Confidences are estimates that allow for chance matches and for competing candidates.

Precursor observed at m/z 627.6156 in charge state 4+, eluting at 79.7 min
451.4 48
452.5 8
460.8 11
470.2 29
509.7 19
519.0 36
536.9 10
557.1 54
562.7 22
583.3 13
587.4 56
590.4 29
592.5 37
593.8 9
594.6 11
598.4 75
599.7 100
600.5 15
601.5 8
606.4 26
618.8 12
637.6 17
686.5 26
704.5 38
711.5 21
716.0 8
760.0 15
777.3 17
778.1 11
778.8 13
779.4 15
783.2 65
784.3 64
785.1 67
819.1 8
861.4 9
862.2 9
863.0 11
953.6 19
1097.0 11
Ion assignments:
451.4  y1 +K[+304.2071]
598.4  y2 +F
711.5  y3 +L
953.6  y5 +NQ
587.4  b4++
704.5  b6++ +PH
470.2  b6+++
519.0  b7+++ +F
557.1  b8+++ +N
599.7  b9+++ +Q
452.5  y1 M+1
Assignment: [+304.2071]-IYC[+57.0215]K[+304.2071]PHFNQLFK[+304.2071] (0.98)
Modifications: a TMTpro tag on the N-terminus, carbamidomethylation on C3, a TMTpro tag on K4 and a TMTpro tag on K12
Molecular formula: C100[13C]21H186N22[15N]6O26S
Calculated monoisotopic mass: 2506.4340 Da
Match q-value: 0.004
Protein's organism: Mus musculus
Measured neutral mass: 2506.433 Da
Order not fixed by the main ion series: I1-K4, P5-H6

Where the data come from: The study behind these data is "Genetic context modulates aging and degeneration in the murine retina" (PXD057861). The sample originates from Mus musculus. Enzyme: trypsin. Instrument and fragmentation method: Orbitrap Eclipse, CID. Expect fragment mass errors of up to 0.5 m/z.